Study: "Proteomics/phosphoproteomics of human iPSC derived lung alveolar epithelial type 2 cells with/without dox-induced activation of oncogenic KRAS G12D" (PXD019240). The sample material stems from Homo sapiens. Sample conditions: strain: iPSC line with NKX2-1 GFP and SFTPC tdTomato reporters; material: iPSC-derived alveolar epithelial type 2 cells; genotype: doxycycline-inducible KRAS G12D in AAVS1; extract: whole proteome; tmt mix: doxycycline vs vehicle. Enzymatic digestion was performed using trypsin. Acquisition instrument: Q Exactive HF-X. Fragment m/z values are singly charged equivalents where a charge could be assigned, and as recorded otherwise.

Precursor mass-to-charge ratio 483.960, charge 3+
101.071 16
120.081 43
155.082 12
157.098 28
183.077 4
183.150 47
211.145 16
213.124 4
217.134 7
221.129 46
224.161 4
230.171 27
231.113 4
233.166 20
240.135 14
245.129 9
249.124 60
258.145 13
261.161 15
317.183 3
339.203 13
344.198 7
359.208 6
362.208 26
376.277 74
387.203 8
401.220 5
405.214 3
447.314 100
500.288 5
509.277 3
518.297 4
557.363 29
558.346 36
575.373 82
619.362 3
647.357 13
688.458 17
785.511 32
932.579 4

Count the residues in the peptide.
Number of residues: 11.

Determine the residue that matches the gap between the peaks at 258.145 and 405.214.
Taking the difference yields 147.069, in agreement with phenylalanine (F), residue mass 147.068.

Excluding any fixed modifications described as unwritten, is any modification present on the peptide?
Yes, specifically a TMT 6/10/11-plex tag on K11.

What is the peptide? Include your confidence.
GVTFLFPIQAK[+229.1629]
Estimated probability: 0.99
Lower-ranked matches: none found

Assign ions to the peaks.
447.31 is y2, 575.37 is y3, 376.28 is y1, 249.12 is internal-TF, 183.15 is internal-PI-CO, 221.13 is internal-TF-CO, 120.08 is imm F, 558.35 is y3-NH3, 785.51 is y5, 557.36 is y3-H2O, 157.10 is b2, 230.17 is tag ion, 362.21 is internal-TFL, 233.17 is internal-FL-CO, 688.46 is y4, 101.07 is imm Q, 211.15 is internal-PI, 261.16 is internal-FL, 240.14 is b3-H2O, 647.36 is b6-H2O, 258.15 is b3, 339.20 is internal-PIQ, 245.13 is internal-FP, 387.20 is b4-H2O, 217.13 is internal-FP-CO, 344.20 is internal-TFL-H2O, 500.29 is b5-H2O, 518.30 is b5, 224.16 is y2++, 932.58 is y6, 231.11 is internal-TF-H2O, 405.21 is b4, 509.28 is internal-TFLF

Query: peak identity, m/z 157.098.
The signal at m/z 157.098 is annotated b2: the first 2 residues (GV), charge 1+.

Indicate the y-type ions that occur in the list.
y1, y2, y3, y4, y5 and y6.

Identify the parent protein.
Nucleolar RNA helicase 2 (DDX21, Q9NR30), residues 205 to 215.

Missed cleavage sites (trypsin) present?
There are none.